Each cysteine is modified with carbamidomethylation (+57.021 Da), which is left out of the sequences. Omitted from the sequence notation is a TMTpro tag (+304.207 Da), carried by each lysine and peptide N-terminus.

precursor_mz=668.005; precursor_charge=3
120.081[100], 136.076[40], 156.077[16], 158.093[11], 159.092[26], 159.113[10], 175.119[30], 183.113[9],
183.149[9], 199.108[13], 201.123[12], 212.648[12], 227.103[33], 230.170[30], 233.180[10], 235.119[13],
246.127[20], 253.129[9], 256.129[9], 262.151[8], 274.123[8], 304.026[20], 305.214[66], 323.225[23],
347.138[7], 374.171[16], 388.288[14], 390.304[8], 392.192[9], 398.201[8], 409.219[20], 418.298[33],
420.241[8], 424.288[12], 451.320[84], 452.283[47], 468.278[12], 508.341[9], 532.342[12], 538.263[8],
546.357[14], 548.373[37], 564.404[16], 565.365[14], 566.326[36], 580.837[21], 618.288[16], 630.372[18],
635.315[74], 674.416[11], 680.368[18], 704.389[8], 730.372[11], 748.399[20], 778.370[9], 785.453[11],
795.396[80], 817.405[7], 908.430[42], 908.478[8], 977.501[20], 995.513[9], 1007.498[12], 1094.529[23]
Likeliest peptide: FNNDLSVCLPEFSR
Confidence: very high, 99%
Share of listed intensity explained: 58%
Cleavages seen: 13 of 13
Taxon: Rattus norvegicus
Neutral mass: 2000.993 Da
Order taken from the database: none
Peaks accounted for:
- Imm-F, 120.081
- y1-NH3+, 158.093
- y1+, 175.119
- int. LS-H2O, 183.113
- int. PE-CO, 199.108
- int. LS, 201.123
- int. PE, 227.103
- int. CL-CO, 246.127
- y2+, 262.151
- int. CL, 274.123
- intact tag, 305.214
- int. SVC, 347.138
- int. PEF, 374.171
- y3-NH3+, 392.192
- y3+, 409.219
- a1+, 424.288
- b1+, 452.283
- y4+, 538.263
- b2+, 566.326
- y5-NH3+, 618.288
- y5+, 635.315
- b3+, 680.368
- y6+, 748.399
- b4-NH3+, 778.370
- b4+, 795.396
- y7+, 908.430
- b5+, 908.478
- b6-H2O+, 977.501
- b6+, 995.513
- y8+, 1007.498
- y9+, 1094.529

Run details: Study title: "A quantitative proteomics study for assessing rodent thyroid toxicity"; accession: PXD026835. The sample was prepared from Rattus norvegicus. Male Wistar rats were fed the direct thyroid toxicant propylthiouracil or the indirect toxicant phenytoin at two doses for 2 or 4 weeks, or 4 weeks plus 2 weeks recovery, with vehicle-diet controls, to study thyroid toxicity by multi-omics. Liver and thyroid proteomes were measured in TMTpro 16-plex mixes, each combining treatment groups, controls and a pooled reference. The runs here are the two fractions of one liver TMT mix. Tissue lysed in RIPA buffer with inhibitors; SP3 digestion with trypsin; TMTpro 16-plex labelling; two fractions; nano-LC (UltiMate 3000, NanoMate ESI) on Q Exactive HF, top-15 data-dependent acquisition. Recorded for this sample: strain: Wistar (RjHan:WI), male; material: liver; fraction: 1. Digestion enzyme: trypsin. How were the spectra acquired? On Q Exactive HF, using HCD.